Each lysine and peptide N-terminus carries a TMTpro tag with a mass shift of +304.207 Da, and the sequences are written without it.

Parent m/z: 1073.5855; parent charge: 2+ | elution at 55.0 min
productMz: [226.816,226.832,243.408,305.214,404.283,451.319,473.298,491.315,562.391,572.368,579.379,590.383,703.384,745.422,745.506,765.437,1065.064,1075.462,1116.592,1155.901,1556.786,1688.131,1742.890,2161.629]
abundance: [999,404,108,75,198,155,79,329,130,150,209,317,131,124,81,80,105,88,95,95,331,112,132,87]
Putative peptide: VSVPGSQASTYADQK [0.99]
Mods: only the fixed ones; Chemical formula: C81[13C]14H154N20[15N]4O31; Calculated monoisotopic mass: 2145.1563 Da; Mass error: +0.1 ppm; Cleavages seen: 7 of 14; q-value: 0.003; Protein: Uncharacterized protein (Bd1448, Q6MN17); Location: 731-745; Precursor neutral mass: 2145.156 Da; Order taken from the database: P4-A8, S9-Y11, A12-D13
Peak annotations:
ion	m/z
y1	451.319
y2	579.379
y4	765.437
y7	1116.592
y12	1556.786
y14	1742.890
b1	404.283
b2	491.315
b3	590.383
b3-H2O	572.368
a3	562.391
p-NH3++	1065.064
intact tag	305.214

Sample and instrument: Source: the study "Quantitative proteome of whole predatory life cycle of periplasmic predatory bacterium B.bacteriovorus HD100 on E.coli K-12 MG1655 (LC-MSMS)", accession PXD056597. In terms of species, the sample is from Bdellovibrio bacteriovorus HD100. Sample conditions: strain: HD100 and K-12 MG1655; material: cell pellet; genotype: wild type; medium: Ca/HEPES buffer. Digestion enzyme: trypsin. The data come from Orbitrap Fusion Lumos.